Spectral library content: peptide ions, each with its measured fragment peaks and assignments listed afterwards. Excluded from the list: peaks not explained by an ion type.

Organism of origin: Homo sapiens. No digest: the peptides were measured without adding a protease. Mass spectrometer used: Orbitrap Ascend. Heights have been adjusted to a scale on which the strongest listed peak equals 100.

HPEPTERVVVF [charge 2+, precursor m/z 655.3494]
* [110.071] 11 H immonium
* [120.081] 3 F immonium
* [199.108] 6 internal PT
* [227.103] 7 internal PE
* [235.119] 17 b2
* [265.155] 1 y2
* [346.151] 13 b6^2+
* [364.162] 1 b3
* [473.772] 4 y8^2+
* [514.265] 1 b9-H2O^2+
* [523.277] 5 b9^2+
* [682.387] 2 internal PTERVV
* [849.481] 2 y7
* [946.535] 49 y8
* [1057.561] 3 y9-H2O
* [1075.578] 21 y9
* [1144.609] 8 b10
* [1172.629] 55 y10
* [1309.693] 100 p
Confidence: near certain

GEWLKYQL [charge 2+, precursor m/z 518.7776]
* [132.102] 35 y1
* [136.076] 46 Y immonium
* [159.077] 48 a2
* [159.092] 100 W immonium
* [187.072] 17 b2
* [242.150] 26 y2-H2O
* [243.134] 20 y2-NH3
* [373.150] 26 b3
* [406.197] 10 y3-NH3
* [420.225] 9 internal KYQ
* [423.224] 14 y3
* [425.745] 13 y6^2+
* [534.294] 13 y4-NH3
* [551.319] 62 y4
* [591.331] 31 internal WLKY
* [647.376] 17 y5-NH3
* [664.403] 61 y5
* [777.386] 12 b6
* [833.458] 88 y6-NH3
* [850.483] 56 y6
* [905.451] 12 b7
Confidence: near certain